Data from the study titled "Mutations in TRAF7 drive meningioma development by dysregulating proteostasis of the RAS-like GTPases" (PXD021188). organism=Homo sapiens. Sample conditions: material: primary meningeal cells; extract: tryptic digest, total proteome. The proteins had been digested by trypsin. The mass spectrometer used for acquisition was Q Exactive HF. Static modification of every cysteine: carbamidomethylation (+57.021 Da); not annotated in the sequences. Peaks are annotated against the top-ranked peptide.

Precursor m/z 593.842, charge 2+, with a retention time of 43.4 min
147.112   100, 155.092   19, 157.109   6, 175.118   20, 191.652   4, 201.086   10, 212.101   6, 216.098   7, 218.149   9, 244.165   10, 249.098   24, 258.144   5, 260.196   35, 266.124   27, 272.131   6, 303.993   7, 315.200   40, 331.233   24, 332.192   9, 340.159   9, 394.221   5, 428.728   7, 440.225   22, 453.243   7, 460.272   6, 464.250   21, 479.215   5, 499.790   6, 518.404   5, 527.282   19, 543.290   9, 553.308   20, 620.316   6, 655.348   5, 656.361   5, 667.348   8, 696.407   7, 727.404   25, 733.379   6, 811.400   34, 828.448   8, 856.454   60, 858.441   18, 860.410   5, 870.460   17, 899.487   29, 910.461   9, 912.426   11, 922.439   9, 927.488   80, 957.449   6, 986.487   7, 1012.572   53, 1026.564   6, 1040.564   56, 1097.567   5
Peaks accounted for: [(147.112, "y1+"), (260.196, "y2+"), (331.233, "y3+"), (460.272, "y4+"), (543.290, "b4+"), (656.361, "b5+"), (727.404, "b6+"), (856.454, "b7+"), (428.728, "b7++"), (927.488, "b8+"), (464.250, "b8++"), (1040.564, "b9+"), (1012.572, "y9-H2O+"), (910.461, "b8-NH3+"), (899.487, "a8+"), (201.086, "int AE"), (258.144, "int KE")]
Possible identities:
- RKEELAEALK, probability 0.99
Molecular formula: C51H91N15O17
Calculated monoisotopic mass: 1185.6717 Da
Intensity explained: 54%
Backbone bonds with an ion: 6 of 9
Source protein: DNA replication licensing factor MCM4 (MCM4, P33991)
Measured neutral mass: 1185.669 Da